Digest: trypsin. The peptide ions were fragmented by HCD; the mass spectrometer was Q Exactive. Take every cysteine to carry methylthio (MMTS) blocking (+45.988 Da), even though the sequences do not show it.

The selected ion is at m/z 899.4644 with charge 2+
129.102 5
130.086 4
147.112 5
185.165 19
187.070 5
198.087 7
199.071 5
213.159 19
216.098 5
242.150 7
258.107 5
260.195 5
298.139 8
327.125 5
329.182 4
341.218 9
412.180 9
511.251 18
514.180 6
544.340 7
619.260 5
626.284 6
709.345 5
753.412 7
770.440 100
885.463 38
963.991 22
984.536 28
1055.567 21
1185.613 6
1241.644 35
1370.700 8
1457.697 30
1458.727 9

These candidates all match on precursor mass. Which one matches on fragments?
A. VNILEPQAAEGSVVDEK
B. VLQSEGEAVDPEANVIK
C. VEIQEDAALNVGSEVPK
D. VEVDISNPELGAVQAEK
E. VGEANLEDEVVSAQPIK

B. b and y ions matched: 1 for A, 12 for B, 1 for C, 1 for D and 2 for E.

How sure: 99%
Fragment annotation:
- y1-H2O, 129.102
- y1-NH3, 130.086
- y1, 147.112
- a2, 185.165
- internal EG, 187.070
- internal QS-H2O, 198.087
- b2, 213.159
- internal QS, 216.098
- internal LQ, 242.150
- internal GEA, 258.107
- y2, 260.195
- internal PEA, 298.139
- internal LQS, 329.182
- b3, 341.218
- internal PEAN, 412.180
- internal PEANV, 511.251
- y5, 544.340
- y7-NH3, 753.412
- y7, 770.440
- y8, 885.463
- y9, 984.536
- y10, 1055.567
- y12, 1241.644
- y13, 1370.700
- y14, 1457.697